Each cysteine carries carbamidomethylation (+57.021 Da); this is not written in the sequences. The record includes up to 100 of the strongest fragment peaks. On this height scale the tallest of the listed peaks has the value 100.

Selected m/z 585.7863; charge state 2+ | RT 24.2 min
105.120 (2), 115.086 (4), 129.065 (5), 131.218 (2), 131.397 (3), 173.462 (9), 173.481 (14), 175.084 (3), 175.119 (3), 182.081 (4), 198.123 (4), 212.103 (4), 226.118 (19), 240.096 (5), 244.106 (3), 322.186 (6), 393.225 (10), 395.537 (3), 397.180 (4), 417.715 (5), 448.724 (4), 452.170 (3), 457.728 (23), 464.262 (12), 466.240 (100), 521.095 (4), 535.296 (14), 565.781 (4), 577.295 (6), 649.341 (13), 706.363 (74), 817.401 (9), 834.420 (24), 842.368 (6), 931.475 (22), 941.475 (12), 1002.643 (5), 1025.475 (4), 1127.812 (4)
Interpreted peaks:
* 175.119 = y1
* 198.123 = int QP-CO
* 212.103 = a2
* 226.118 = int QP
* 240.096 = b2
* 322.186 = y2
* 393.225 = y3
* 397.180 = int PQGN
* 417.715 = y8 2+
* 457.728 = y9-NH3 2+
* 464.262 = y4
* 466.240 = y9 2+
* 535.296 = y5
* 649.341 = y6
* 706.363 = y7
* 817.401 = y8-NH3
* 834.420 = y8
* 931.475 = y9
Hits:
* (-17.03)-QQPQGNAAAFR [0.99]
Mods: cyclisation to pyroglutamate on the N-terminus; Molecular formula: C50H75N17O16; Calculated mass: 1169.5578 Da; Intensity explained: 77%; Cleavages seen: 9 of 10; Species: Schizosaccharomyces japonicus; Order taken from the database: Q1-Q2

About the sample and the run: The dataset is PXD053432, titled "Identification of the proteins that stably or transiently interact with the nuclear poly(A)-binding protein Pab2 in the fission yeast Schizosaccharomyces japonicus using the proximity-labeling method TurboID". The biological material was derived from Schizosaccharomyces japonicus. The study asks which proteins stably or transiently associate with the nuclear poly(A)-binding protein Pab2 in fission yeast Schizosaccharomyces japonicus, as part of work on Pab2's role in centromeric heterochromatin. Biotinylated proteins from a strain expressing Pab2-TurboID were compared with those from the untagged parental strain. Cells lysed in RIPA buffer; biotinylated proteins captured on streptavidin beads, trypsin-digested, desalted on SOLAµ plates; label-free nanoLC-MS/MS (Easy-nLC 1200, 60-min C18 gradient) on Orbitrap Fusion; MaxQuant search. Sample details: material: vegetative cells; genotype: Pab2-TurboID fusion; treatment: bait: Pab2-TurboID proximity labeling; extract: streptavidin enrichment of biotinylated proteins. Digest: trypsin. The spectra come from Orbitrap Fusion, and fragmentation was by HCD.